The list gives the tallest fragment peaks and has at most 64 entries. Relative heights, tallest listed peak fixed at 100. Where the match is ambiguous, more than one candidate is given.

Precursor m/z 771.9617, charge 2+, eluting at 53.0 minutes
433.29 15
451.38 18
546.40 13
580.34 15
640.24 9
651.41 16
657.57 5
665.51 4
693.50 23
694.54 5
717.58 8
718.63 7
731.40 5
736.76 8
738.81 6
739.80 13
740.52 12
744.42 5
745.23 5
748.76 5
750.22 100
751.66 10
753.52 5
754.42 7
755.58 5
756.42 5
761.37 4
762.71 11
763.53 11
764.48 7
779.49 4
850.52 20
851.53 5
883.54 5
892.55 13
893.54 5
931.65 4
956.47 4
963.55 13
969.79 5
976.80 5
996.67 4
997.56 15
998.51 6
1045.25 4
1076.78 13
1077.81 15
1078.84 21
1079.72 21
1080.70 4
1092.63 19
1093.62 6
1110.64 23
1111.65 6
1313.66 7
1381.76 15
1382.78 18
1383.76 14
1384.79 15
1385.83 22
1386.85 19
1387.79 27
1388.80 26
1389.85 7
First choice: [TMTpro]-QLFAQAEK[TMTpro]
ID confidence: 99%
Mods: a TMTpro tag on the N-terminus and a TMTpro tag on K8
Chemical formula: C58[13C]14H117N13[15N]4O19
Theoretical neutral mass: 1541.9063 Da
Precursor error: +1.7 ppm
Share of listed intensity explained: 32%
Backbone bonds with an ion: 7 of 7
Protein match: Leucine zipper transcription factor-like protein 1 (LZTFL1, Q9NQ48)
Organism: Homo sapiens
Observed mass: 1541.909 Da
Order not fixed by the main ion series: none
Assigned peaks:
- 451.38: y(1)
- 580.34: y(2)
- 651.41: y(3)
- 779.49: y(4)
- 850.52: y(5)
- 997.56: y(6)
- 1110.64: y(7)
- 433.29: b(1)
- 546.40: b(2)
- 693.50: b(3)
- 764.48: b(4)
- 892.55: b(5)
- 963.55: b(6)
- 1092.63: b(7)
- 665.51: a(3)
- 694.54: b(3) isotope
- 851.53: y(5) isotope
- 893.54: b(5) isotope
- 998.51: y(6) isotope
- 1111.65: y(7) isotope

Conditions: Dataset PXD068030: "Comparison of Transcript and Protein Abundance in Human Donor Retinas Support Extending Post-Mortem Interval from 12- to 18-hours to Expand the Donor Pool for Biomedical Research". Sample from Homo sapiens. The protein sample was treated with trypsin for digestion. How were the spectra acquired? On Orbitrap Eclipse, using CID. Low-resolution MS/MS; allow 0.5 m/z on fragment masses.